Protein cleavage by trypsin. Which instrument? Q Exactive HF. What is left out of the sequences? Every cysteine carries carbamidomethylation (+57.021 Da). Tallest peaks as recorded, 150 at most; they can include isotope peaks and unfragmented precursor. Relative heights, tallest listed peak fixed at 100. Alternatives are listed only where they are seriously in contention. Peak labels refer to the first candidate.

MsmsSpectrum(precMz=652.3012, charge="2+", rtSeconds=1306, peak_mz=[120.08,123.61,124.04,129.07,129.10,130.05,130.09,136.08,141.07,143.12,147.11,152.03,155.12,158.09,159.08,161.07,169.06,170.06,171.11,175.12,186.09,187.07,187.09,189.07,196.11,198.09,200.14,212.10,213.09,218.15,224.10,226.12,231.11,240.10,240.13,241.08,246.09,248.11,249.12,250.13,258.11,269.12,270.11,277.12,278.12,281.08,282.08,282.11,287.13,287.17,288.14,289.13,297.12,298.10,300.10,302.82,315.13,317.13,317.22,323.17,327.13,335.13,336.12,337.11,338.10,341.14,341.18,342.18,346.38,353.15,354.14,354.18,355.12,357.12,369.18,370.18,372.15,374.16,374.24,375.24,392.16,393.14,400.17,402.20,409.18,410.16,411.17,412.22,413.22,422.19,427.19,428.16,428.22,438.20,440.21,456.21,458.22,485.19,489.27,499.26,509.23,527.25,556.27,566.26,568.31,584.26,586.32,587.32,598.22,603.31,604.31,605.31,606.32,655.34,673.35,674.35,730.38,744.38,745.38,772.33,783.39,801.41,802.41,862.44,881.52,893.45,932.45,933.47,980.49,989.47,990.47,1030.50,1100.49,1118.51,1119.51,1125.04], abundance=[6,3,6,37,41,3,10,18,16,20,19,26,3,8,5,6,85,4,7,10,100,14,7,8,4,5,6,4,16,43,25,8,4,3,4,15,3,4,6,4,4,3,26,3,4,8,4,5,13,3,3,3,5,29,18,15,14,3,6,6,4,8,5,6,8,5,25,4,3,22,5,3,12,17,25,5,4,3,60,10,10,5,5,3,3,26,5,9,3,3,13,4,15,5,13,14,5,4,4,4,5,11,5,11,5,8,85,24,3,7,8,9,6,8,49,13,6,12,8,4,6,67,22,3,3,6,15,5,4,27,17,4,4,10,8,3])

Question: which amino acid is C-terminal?
Lysine, i.e. K.

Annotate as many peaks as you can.
internal GA 129.07
y1-H2O 129.10
y1-NH3 130.09
internal AS-H2O 141.07
internal VA-CO 143.12
y1 147.11
a2 158.09
internal AS 159.08
internal GM-CO 161.07
b2-NH3 169.06
b2-NH3 isotope 170.06
internal VA 171.11
b2 186.09
internal EG 187.07
b2 isotope 187.09
internal GM 189.07
y2-H2O 200.14
internal PD 213.09
y2 218.15
internal QE-H2O 240.10
internal GMG 246.09
internal QE 258.11
internal PDG 270.11
a3 287.13
a3 isotope 288.14
b3-H2O 297.12
b3-NH3 298.10
b3 315.13
internal GMGA 317.13
y3 317.22
b4-H2O 354.14
b4-NH3 355.12
internal PDGV 369.18
internal PDGV isotope 370.18
b4 372.15
y4 374.24
y4 isotope 375.24
internal PDGVA 440.21
y5 489.27
y6-H2O 568.31
y6 586.32
y6 isotope 587.32
y7-H2O 655.34
y7 673.35
y7 isotope 674.35
y8 744.38
y8 isotope 745.38
y9 801.41
y9 isotope 802.41
y10 932.45
y11 989.47
y11 isotope 990.47
y12 1118.51
y12 isotope 1119.51

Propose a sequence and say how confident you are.
- GQEGMGASPDGVAK (prob. 0.99)